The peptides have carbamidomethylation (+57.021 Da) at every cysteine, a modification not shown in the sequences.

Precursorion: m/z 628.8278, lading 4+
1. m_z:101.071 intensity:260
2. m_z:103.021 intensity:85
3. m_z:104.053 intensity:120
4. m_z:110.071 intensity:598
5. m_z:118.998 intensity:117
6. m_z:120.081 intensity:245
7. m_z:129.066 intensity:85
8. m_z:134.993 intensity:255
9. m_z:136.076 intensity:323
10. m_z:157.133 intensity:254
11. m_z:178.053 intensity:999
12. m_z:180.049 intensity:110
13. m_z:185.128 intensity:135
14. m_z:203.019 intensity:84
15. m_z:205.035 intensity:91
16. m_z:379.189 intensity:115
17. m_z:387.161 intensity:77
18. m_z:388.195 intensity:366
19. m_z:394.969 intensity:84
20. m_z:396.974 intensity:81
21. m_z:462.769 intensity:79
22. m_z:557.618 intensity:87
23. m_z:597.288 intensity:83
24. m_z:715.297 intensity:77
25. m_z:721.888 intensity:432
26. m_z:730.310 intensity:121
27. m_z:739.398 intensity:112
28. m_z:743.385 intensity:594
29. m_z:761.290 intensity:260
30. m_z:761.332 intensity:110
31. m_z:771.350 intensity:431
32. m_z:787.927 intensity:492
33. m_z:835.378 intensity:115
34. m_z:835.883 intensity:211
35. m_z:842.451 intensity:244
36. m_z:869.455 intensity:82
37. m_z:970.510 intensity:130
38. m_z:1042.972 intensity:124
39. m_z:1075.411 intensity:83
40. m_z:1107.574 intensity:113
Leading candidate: HTVQHTAYPASIVHQVPVSMGPR [strong, 90%]
Modified residues: none
Formula: C111H174N34O31S
Precursor error: +0.6 ppm
Matched intensity: 44%
Species: Homo sapiens
Order not fixed by the main ion series: H1-A7, A10-S11, I12-V13, P17-R23
Annotation: 101.071 Q immonium | 104.053 M immonium | 110.071 H immonium | 136.076 Y immonium | 379.189 b(7)-H2O 2+ | 388.195 b(7) 2+ | 557.618 b(15) 3+ | 597.288 b(11) 2+ | 739.398 y(14) 2+ | 743.385 y(7) | 787.927 y(15) 2+ | 842.451 y(8) | 869.455 y(16) 2+ | 970.510 y(9) | 1107.574 y(10)

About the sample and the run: Species sampled: Homo sapiens. The sample: strain: U2OS; material: cells; extract: SUMO-modified peptides enriched; method: Q Exactive HF, unfractionated; fraction: unfractionated. Protease for the digest: trypsin. Which fragmentation method? HCD.